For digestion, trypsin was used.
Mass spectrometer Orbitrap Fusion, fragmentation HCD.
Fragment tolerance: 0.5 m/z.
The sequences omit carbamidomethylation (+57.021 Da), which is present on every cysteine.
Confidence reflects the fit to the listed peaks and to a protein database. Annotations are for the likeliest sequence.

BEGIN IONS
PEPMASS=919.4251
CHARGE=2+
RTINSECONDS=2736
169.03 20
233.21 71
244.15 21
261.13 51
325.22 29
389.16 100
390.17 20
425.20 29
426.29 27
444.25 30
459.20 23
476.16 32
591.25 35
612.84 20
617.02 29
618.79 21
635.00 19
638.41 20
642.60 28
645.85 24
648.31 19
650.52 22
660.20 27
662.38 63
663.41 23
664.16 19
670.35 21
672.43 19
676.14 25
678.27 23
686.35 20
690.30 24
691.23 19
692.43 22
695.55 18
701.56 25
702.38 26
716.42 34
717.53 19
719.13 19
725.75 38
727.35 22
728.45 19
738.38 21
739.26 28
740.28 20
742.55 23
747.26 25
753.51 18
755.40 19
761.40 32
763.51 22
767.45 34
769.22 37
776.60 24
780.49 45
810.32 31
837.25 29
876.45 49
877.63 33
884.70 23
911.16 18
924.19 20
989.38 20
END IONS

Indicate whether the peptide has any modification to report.
Yes. Reportable: oxidation on M1.

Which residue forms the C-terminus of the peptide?
Lysine, K.

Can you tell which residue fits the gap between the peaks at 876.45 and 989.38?
The gap amounts to 112.93; the matching residue is leucine or isoleucine (L/I) at residue mass 113.08.

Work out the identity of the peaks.
476.16 y(5) | 591.25 y(6) +D | 662.38 y(7) +A | 761.40 y(8) +V | 876.45 y(9) +D | 989.38 y(10) +L | 725.75 y(14)^2 | 261.13 b(2) +M(ox)I | 389.16 b(3) +Q | 648.31 b(5) +MQ | 459.20 y(5)-NH3 | 233.21 a(2) | 390.17 b(3) isotope | 663.41 y(7) isotope | 877.63 y(9) isotope

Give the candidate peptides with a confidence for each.
M(ox)IQMQSNLDVADNSGAK
Reliability: confident

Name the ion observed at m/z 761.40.
The ion y(8) accounts for m/z 761.40: the last 8 residues (VADNSGAK), charge 1+.

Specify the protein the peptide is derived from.
Large ribosomal subunit protein uL14 (rplN, A0A147ITF5, Sphingomonas sanguinis), residues 1 to 17 (shared; other genes: 1).

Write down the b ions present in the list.
b2, b3 and b5.

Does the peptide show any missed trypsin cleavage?
None were missed.